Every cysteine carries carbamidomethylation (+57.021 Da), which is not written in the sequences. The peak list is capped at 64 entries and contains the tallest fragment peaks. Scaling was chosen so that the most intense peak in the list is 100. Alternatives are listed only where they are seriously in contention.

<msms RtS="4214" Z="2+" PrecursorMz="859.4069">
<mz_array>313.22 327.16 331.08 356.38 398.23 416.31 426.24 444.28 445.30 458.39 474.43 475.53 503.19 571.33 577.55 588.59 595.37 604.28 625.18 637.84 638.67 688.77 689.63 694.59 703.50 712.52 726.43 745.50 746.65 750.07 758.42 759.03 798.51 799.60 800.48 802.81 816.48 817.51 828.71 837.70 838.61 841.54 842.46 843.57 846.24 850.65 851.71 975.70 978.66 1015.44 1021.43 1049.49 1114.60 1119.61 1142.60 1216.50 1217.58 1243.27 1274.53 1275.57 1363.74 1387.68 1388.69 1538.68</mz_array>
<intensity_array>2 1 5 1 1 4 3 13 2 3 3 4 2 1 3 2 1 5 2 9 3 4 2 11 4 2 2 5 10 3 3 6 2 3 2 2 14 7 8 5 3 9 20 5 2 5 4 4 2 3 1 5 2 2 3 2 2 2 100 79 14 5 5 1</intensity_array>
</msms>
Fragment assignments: 604.28 [y4], 703.50 [y5], 1049.49 [y7], 1274.53 [y9], 637.84 [y9++], 1387.68 [y10], 694.59 [y10++], 758.42 [y11++], 331.08 [b3], 444.28 [b4], 1015.44 [b8], 1114.60 [b9], 313.22 [b3-H2O], 426.24 [b4-H2O], 416.31 [a4], 445.30 [b4 isotope], 1275.57 [y9 isotope]
Candidate peptides:
#1 TTQIPQWCVEYMR[Label:13C(6)]: secure
Theoretical neutral mass: 1716.8059 Da; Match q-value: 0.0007; Protein's organism: Mus musculus; Observed mass: 1716.799 Da; Order not fixed by the main ion series: P5-Q6, W7-C8, E10-R13

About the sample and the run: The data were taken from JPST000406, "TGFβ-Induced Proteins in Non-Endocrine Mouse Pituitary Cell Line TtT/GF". Biological source: Mus musculus. Proteolytic enzyme: trypsin. Spectrometer: LTQ Orbitrap. Fragment tolerance: 0.5 m/z.